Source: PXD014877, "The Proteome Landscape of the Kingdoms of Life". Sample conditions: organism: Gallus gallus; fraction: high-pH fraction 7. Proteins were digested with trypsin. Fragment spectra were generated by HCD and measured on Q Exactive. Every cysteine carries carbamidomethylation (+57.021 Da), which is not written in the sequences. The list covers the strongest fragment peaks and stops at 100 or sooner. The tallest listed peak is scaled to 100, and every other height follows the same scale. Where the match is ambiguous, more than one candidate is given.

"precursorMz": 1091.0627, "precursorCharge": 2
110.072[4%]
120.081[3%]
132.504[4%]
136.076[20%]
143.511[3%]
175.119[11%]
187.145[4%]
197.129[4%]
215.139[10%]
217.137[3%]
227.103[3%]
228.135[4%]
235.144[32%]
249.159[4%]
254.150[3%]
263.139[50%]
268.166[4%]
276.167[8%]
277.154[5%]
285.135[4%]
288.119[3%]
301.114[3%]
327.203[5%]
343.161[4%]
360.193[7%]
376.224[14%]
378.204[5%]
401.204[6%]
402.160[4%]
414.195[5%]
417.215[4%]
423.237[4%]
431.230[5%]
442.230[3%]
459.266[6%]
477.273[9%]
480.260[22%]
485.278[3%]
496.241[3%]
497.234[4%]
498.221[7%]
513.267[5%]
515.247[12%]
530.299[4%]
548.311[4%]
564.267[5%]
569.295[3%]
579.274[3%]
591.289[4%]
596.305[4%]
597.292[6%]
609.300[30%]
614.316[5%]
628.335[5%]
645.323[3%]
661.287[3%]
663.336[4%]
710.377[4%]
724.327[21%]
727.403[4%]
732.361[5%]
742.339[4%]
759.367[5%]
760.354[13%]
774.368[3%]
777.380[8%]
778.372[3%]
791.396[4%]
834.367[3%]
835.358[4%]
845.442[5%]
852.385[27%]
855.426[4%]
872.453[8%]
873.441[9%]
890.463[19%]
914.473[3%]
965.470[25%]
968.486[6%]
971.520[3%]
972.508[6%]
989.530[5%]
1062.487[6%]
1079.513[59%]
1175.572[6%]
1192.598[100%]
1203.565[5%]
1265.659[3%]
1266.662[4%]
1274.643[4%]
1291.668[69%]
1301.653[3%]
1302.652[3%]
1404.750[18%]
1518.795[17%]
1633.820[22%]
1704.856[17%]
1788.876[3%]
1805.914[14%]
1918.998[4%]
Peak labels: 120.08: immonium F, 136.08: immonium Y, 175.12: y1, 187.15: int. LT-CO, 197.13: int. LT-H2O, 215.14: int. LT, 228.14: int. NL, 235.14: a2, 249.16: int. YL-CO, 263.14: b2, 276.17: y2, 277.15: int. YL, 288.12: int. TAD, 301.11: int. ADN, 327.20: int. NLV, 343.16: int. DNL, 360.19: int. YLT-H2O, 376.22: b3, 378.20: int. YLT, 401.20: int. LTAD, 402.16: int. TADN, 423.24: y3, 442.23: int. DNLV, 459.27: b4-H2O, 477.27: b4, 480.26: y4, 530.30: b5-H2O, 548.31: b5, 591.29: y5-H2O, 609.30: y5, 645.32: b6-H2O, 663.34: b6, 724.33: y6, 759.37: b7-H2O, 760.35: b7-NH3, 777.38: b7, 834.37: y7-H2O, 835.36: y7-NH3, 852.39: y7, 872.45: b8-H2O, 873.44: b8-NH3, 890.46: b8, 965.47: y8, 971.52: b9-H2O, 972.51: b9-NH3, 989.53: b9, 1062.49: y9-NH3, 1079.51: y9, 1175.57: y10-NH3, 1192.60: y10, 1274.64: y11-NH3, 1291.67: y11, 1404.75: y12, 1518.80: y13, 1633.82: y14, 1704.86: y15, 1788.88: y16-NH3, 1805.91: y16, 1919.00: y17
Best hit: VYLTADNLVLNLQDEGFTR [high]
Elemental formula: C97H153N25O32
Calculated mass: 2180.1113 Da
Precursor mass error: -0.2 ppm
Intensity explained: 82%
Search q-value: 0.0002
From protein: Prohibitin-2 (PHB2, Q5ZMN3)
Protein's organism: Gallus gallus
Precursor neutral mass: 2180.111 Da